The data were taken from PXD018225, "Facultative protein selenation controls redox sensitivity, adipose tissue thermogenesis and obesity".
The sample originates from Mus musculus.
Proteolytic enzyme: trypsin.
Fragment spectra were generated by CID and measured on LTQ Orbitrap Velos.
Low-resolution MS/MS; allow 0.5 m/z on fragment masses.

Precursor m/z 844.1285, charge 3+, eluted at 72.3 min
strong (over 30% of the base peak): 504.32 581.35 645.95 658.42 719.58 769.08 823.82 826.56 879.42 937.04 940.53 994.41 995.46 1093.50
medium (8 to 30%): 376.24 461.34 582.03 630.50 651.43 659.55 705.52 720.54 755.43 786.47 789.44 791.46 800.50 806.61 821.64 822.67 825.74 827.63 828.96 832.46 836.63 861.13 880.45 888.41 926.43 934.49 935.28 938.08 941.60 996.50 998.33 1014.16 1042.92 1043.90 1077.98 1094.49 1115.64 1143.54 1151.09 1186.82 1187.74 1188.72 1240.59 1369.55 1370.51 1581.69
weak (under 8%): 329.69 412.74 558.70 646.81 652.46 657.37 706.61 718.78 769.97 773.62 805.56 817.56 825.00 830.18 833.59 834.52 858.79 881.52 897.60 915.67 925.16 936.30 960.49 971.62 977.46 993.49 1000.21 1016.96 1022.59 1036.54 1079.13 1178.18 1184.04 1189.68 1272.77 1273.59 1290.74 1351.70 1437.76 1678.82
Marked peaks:
329.69,b2(2+)
376.24,y1
504.32,y2
581.35,b7(2+)
630.50,a2
645.95,b8(2+)
651.43,y3
652.46,y3 M+1
658.42,b2
659.55,b2 M+1
719.58,b9(2+)
755.43,b3
769.08,b10(2+)
791.46,y10(2+)
817.56,b11-H2O(2+)
826.56,b11(2+)
834.52,b4-H2O
879.42,y4
880.45,y4 M+1
888.41,y12(2+)
937.04,y13(2+)
940.53,b12(2+)
977.46,y5-NH3
994.41,y5
995.46,y5 M+1
1014.16,b13(2+)
1077.98,b14(2+)
1093.50,y6
1094.49,y6 M+1
1115.64,y14(2+)
1240.59,y7
1272.77,b8-H2O
1273.59,b8-H2O M+1
1290.74,b8
1351.70,y8-H2O
1369.55,y8
1370.51,y8 M+1
1437.76,b9
1581.69,y10
1678.82,y11
Matches:
#1 (+229.16)-AK(+229.16)PPPPDEFVDC(+125.05)FQK(+229.16) [very high]
PTMs: a TMT 6/10/11-plex tag on the N-terminus, a TMT 6/10/11-plex tag on K2, N-ethylmaleimide on C12 and a TMT 6/10/11-plex tag on K15; Formula: C109[13C]12H183N22[15N]3O31S; Mass error: +3.6 ppm; Share of listed intensity explained: 64%; Bonds covered: 13 of 14; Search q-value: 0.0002